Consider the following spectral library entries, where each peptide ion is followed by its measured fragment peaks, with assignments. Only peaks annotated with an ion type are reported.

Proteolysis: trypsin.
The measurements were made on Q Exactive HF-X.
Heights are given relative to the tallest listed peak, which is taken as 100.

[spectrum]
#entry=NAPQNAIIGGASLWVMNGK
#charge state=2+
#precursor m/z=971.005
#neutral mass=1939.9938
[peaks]
101.071 = 6% [imm. Q]
129.102 = 9% [y1-H2O]
147.112 = 6% [y1]
158.092 = 10% [a2]
159.091 = 13% [imm. W]
186.087 = 14% [b2]
186.123 = 13% [y2-H2O]
198.123 = 10% [int. PQ-CO]
204.133 = 22% [y2]
226.117 = 71% [int. PQ]
266.112 = 5% [b3-NH3]
283.140 = 15% [b3]
299.171 = 15% [int. NAI]
300.169 = 7% [int. LW]
301.150 = 8% [y3-NH3]
314.145 = 6% [int. QNA]
318.176 = 32% [y3]
340.160 = 56% [int. PQN]
383.202 = 14% [a4]
394.172 = 11% [b4-NH3]
411.197 = 99% [b4]
412.255 = 4% [int. NAII]
432.191 = 12% [y4-NH3]
449.214 = 60% [y4]
508.213 = 11% [b5-NH3]
524.281 = 47% [int. PQNAI]
548.283 = 44% [y5]
579.251 = 30% [b6-NH3]
596.272 = 31% [b6]
637.366 = 17% [int. PQNAII]
691.352 = 5% [b7-H2O]
692.330 = 15% [b7-NH3]
709.357 = 18% [b7]
717.334 = 6% [y6-NH3]
734.364 = 35% [y6]
822.435 = 11% [b8]
847.444 = 11% [y7]
869.948 = 5% [y17-NH3(2+)]
878.457 = 10% [y17(2+)]
934.480 = 17% [y8]
1005.523 = 6% [y9]
1062.531 = 19% [y10]
1102.532 = 6% [y11-NH3]
1119.555 = 100% [y11]
1215.604 = 8% [y12-NH3]
1232.638 = 72% [y12]
1345.723 = 32% [y13]
1416.744 = 9% [y14]
Match probability: 99%

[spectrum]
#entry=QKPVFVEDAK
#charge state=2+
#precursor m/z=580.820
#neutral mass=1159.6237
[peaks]
101.071 = 5% [a1]
120.081 = 3% [imm. F]
129.102 = 100% [y1-H2O]
130.086 = 8% [y1-NH3]
147.112 = 12% [y1]
169.133 = 15% [int. PV-CO]
197.127 = 14% [int. PV]
200.139 = 3% [y2-H2O]
201.122 = 2% [y2-NH3]
218.149 = 25% [y2]
219.149 = 5% [int. VF-CO]
239.149 = 76% [b2-H2O]
240.132 = 38% [b2-NH3]
247.143 = 5% [int. VF]
257.160 = 2% [b2]
333.177 = 7% [y3]
337.186 = 3% [b3-NH3]
344.195 = 18% [int. PVF]
376.187 = 2% [int. FVE]
436.253 = 3% [b4-NH3]
443.264 = 5% [int. PVFV]
444.209 = 3% [y4-H2O]
452.738 = 6% [y8(2+)]
462.216 = 11% [y4]
491.214 = 4% [int. FVED]
561.286 = 10% [y5]
571.809 = 5% [prec-H2O(2+)]
572.308 = 10% [prec-NH3(2+)]
583.317 = 2% [b5-NH3]
687.331 = 11% [int. PVFVED]
708.352 = 26% [y6]
807.418 = 7% [y7]
886.465 = 3% [y8-H2O]
904.474 = 66% [y8]
Match probability: 99%

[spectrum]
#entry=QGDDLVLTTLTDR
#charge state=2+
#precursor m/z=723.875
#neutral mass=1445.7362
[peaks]
101.071 = 12% [a1]
112.087 = 3% [imm. R-NH3]
158.091 = 6% [a2]
168.076 = 5% [b2-H2O]
169.060 = 4% [b2-NH3]
175.118 = 41% [y1]
185.163 = 4% [int. LV-CO]
186.086 = 8% [b2]
187.143 = 8% [int. LT-CO]
197.127 = 3% [int. LT-H2O]
201.122 = 6% [int. DL-CO]
213.159 = 3% [int. LV]
215.138 = 6% [int. LT]
229.117 = 5% [int. DL]
283.101 = 10% [b3-H2O]
284.085 = 14% [b3-NH3]
288.081 = 4% [int. GDD]
290.144 = 5% [y2]
301.112 = 7% [b3]
374.165 = 3% [y3-NH3]
391.192 = 11% [y3]
398.129 = 27% [b4-H2O]
399.112 = 64% [b4-NH3]
401.166 = 6% [int. GDDL]
416.141 = 9% [b4]
501.229 = 7% [a5]
504.274 = 9% [y4]
511.210 = 11% [b5-H2O]
512.197 = 32% [b5-NH3]
529.225 = 6% [b5]
605.323 = 18% [y5]
610.281 = 7% [b6-H2O]
611.263 = 7% [b6-NH3]
706.368 = 56% [y6]
714.866 = 34% [prec-H2O(2+)]
801.435 = 8% [y7-H2O]
819.452 = 100% [y7]
918.522 = 52% [y8]
1031.601 = 18% [y9]
1318.665 = 9% [y12]
Match probability: 99%

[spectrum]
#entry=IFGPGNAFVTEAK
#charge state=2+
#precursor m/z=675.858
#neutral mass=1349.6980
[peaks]
102.055 = 11% [imm. E]
120.080 = 100% [imm. F]
129.102 = 66% [y1-H2O]
130.085 = 26% [y1-NH3]
147.112 = 48% [y1]
200.139 = 14% [y2-H2O]
201.122 = 16% [y2-NH3]
212.102 = 16% [int. GPG]
218.149 = 39% [y2]
233.164 = 93% [a2]
261.158 = 27% [b2]
269.123 = 14% [int. PGN]
318.182 = 12% [b3]
326.145 = 22% [int. GPGN]
340.161 = 10% [int. PGNA]
448.239 = 34% [y4]
477.232 = 10% [int. FVTE]
517.266 = 49% [y10(2+)]
545.776 = 20% [y11(2+)]
547.307 = 38% [y5]
694.372 = 46% [y6]
765.400 = 22% [y7]
879.451 = 23% [y8]
936.481 = 37% [y9]
1033.525 = 20% [y10]
1090.540 = 58% [y11]
Match probability: 99%